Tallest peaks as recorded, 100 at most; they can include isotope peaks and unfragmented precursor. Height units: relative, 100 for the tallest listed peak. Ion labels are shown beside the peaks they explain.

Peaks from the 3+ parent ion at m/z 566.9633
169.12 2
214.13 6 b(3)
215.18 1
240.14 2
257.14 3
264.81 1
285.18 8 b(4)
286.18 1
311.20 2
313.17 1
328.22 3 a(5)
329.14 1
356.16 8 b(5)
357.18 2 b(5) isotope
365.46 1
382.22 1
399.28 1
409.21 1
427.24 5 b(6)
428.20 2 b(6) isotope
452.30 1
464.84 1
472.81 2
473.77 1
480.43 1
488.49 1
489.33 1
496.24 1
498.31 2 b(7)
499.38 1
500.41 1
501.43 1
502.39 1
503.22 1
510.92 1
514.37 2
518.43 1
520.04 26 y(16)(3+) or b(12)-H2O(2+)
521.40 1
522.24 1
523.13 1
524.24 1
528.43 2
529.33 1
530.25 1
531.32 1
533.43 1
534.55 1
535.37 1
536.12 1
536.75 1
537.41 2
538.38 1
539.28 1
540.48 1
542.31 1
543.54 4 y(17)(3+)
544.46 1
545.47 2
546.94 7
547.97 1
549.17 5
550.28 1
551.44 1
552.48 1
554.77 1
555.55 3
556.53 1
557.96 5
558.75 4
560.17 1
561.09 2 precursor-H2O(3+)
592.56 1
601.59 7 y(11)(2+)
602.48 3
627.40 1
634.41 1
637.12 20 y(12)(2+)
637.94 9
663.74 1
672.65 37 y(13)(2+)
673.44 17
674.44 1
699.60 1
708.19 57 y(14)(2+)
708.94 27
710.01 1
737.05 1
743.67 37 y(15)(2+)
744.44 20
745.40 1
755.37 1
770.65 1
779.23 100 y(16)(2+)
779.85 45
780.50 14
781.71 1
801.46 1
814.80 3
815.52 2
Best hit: AAAAAAAEQQSSNGPVKK
How sure: 99%
Molecular formula: C70H119N23O26
Calculated mass: 1697.8697 Da
Cleavages seen: 7 of 17
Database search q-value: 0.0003
Residues whose order the peaks leave open: E8-K18

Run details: Recorded for this sample: run type: standard; material: synthetic tryptic peptide pool. Mass spectrometer Orbitrap Fusion ETD, fragmentation CID. Fragment masses are of low resolution, good to about 0.5 m/z. Sample: chemically synthesised peptides.